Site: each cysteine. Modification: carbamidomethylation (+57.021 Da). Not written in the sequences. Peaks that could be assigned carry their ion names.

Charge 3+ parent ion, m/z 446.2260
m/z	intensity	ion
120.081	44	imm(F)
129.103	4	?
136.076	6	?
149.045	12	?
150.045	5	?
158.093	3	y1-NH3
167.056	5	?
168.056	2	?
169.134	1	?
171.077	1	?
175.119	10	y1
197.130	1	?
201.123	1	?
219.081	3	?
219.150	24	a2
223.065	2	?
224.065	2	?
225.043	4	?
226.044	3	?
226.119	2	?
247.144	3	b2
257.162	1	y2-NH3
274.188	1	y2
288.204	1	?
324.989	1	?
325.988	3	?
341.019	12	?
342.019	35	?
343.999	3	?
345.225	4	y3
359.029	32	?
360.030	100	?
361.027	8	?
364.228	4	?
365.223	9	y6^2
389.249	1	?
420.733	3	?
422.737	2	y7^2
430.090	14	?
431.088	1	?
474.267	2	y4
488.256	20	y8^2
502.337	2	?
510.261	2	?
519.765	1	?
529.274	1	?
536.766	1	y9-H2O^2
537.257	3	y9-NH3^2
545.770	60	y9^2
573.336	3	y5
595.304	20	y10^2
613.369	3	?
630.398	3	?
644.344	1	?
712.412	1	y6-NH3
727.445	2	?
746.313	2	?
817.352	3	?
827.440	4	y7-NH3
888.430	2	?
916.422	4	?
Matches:
1. FVDMDRVEAVR - 0.99
Modified residues: none
Precursor mass error: -3.2 ppm
Bond coverage: 10 of 10
From protein: Penicillin-binding protein activator LpoB (VC_1894, Q9KQV4)
Residues: 104-114
Taxon: Vibrio cholerae
Likely co-fragmented peptide: YPQLTIR [z=2] - 288.204 y2, 389.249 y3, 502.337 y4, 630.398 y5, 727.445 y6

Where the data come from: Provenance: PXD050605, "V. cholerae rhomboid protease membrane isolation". organism=Vibrio cholerae O1 biovar El Tor str. N16961. Sample details: strain: N16961; material: membrane fraction; fraction: gel band 10. The digestion used trypsin. Instrument used: Orbitrap Fusion Lumos.